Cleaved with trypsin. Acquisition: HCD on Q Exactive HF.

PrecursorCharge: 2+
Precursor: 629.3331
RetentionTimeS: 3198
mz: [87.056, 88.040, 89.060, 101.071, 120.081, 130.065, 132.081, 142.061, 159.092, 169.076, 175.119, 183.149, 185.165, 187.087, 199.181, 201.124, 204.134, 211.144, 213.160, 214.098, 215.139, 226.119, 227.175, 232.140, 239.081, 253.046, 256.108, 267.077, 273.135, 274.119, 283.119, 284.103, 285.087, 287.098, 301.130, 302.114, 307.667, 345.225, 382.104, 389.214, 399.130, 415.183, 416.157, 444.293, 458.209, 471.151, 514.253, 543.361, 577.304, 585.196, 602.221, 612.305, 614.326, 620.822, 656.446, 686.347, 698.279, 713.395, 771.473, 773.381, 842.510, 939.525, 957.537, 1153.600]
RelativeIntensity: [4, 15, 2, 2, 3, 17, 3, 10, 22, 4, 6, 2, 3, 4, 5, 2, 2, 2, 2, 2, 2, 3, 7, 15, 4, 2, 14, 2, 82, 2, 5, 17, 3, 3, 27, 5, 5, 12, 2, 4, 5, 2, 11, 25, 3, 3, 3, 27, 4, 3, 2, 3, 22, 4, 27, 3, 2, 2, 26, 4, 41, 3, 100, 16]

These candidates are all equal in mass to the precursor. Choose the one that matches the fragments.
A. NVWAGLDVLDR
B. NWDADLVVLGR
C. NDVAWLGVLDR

NWDADLVVLGR, choice B. Totals of matched b and y ions: 1 for A, 12 for B and 1 for C.

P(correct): 0.99
Fragment assignments: 957.537 [y9+], 273.135 [a2+], 842.510 [y8+], 301.130 [b2+], 656.446 [y6+], 543.361 [y5+], 771.473 [y7+], 444.293 [y4+], 159.092 [Imm-W], 284.103 [b2-NH3+], 232.140 [y2+], 88.040 [Imm-D], 345.225 [y3+], 416.157 [b3+], 175.119 [y1+], 283.119 [b2-H2O+], 399.130 [b3-NH3+], 302.114 [int. WD], 620.822 [p-NH3++], 87.056 [a1+], 585.196 [b5-NH3+], 939.525 [y9-H2O+], 185.165 [int. LV-CO], 602.221 [b5+], 213.160 [int. LV], 274.119 [int. WD-CO], 415.183 [int. DADL], 698.279 [b6-NH3+]